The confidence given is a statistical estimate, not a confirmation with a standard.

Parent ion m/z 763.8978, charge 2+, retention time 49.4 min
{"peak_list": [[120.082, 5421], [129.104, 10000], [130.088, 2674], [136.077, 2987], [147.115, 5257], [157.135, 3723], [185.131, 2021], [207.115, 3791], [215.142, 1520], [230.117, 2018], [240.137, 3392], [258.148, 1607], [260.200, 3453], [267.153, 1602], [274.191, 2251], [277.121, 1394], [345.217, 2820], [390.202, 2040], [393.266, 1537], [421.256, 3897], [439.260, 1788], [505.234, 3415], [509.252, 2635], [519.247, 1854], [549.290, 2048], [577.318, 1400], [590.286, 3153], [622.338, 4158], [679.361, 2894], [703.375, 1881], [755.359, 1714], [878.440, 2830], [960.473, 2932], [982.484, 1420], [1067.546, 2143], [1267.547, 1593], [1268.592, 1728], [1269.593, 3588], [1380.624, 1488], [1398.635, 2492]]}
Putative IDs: {"[-17.0265]-QLLTQEQLAENEK": 0.99}
Modified residues: cyclisation to pyroglutamate on the N-terminus
Molecular formula: C65H107N17O25
Theoretical neutral mass: 1525.7624 Da
Precursor mass error: +12.2 ppm
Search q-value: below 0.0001
Precursor neutral mass: 1525.781 Da
Peak labels:
m/z 129.104: y1-H2O
m/z 130.088: y1-NH3
m/z 147.115: y1
m/z 207.115: b2-H2O
m/z 258.148: y2-H2O
m/z 390.202: y3
m/z 439.260: b4
m/z 519.247: y4
m/z 590.286: y5
m/z 703.375: y6
m/z 960.473: y8

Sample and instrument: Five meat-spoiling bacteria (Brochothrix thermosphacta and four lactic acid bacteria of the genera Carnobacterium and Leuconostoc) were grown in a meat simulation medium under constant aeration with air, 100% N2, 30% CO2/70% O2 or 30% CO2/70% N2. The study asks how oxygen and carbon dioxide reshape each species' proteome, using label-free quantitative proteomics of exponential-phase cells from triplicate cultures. Experimental condition: material: bacterial cells; medium: meat simulation medium; time: exponential growth phase. The digest was prepared with trypsin. Data were collected with HCD fragmentation on Q Exactive HF-X.